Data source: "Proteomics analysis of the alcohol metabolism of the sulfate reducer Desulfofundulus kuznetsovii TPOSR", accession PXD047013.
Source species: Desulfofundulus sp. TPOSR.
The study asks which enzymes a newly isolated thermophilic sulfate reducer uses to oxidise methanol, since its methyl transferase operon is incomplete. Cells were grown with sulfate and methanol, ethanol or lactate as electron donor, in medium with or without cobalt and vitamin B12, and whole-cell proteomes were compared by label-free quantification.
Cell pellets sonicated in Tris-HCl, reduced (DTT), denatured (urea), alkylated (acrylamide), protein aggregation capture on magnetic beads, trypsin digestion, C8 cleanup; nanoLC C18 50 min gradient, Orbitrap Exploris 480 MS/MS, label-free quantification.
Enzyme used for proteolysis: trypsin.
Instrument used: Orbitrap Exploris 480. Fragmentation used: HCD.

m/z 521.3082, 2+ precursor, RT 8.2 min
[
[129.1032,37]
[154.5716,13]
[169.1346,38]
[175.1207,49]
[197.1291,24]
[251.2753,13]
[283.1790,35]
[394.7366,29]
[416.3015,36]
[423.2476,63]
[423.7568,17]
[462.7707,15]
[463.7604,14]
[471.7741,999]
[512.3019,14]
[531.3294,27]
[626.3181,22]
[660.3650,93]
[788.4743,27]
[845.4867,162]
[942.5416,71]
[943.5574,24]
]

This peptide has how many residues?
It contains 9 residues.

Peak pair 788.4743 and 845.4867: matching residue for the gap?
The residue matching the gap of 57.0124 is glycine (G), residue mass 57.0215.

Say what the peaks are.
a2	169.13
y1	175.12
b2	197.13
int(PGK)	283.18
y6(2+)	394.74
y3	416.30
y7(2+)	423.25
y8-H2O(2+)	462.77
y8(2+)	471.77
parent-H2O(2+)	512.30
y4	531.33
b6	626.32
y5	660.37
y6	788.47
y7	845.49
y8	942.54

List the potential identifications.
  VPGKEDIKR 0.99